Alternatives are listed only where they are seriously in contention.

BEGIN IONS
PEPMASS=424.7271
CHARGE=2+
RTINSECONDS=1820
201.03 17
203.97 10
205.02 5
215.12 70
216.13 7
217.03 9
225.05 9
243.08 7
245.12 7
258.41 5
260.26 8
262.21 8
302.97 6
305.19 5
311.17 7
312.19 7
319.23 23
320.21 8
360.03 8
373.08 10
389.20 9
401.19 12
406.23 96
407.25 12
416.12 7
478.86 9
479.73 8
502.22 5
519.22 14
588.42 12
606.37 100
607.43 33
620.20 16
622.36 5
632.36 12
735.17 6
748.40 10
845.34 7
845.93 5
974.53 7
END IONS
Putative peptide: EISLSGSR
Estimated confidence: confident
Modifications: none
Theoretical neutral mass: 847.4399 Da
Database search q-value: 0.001
Neutral mass: 847.440 Da
Order taken from the database: E1-I2, S7-R8
What each peak is:
y_4²⁺	203.97
a_2	215.12
b_2-H2O	225.05
b_2	243.08
y_2-NH3	245.12
y_5²⁺	260.26
y_2	262.21
b_3-H2O	312.19
y_3	319.23
y_4-NH3	389.20
y_4	406.23
y_4 M+1	407.25
y_5	519.22
y_6-H2O	588.42
y_6	606.37
y_6 M+1	607.43

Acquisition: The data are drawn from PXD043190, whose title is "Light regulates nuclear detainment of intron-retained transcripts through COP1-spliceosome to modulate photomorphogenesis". The sample under study is from Arabidopsis thaliana. The sample: genotype: DCS5 overexpression (YFP tag); treatment: immunoprecipitation bait DCS5 (YFP tag). The proteins underwent trypsin digestion. Data were collected with HCD fragmentation on Orbitrap Fusion. Fragment m/z values are accurate only to about 0.5.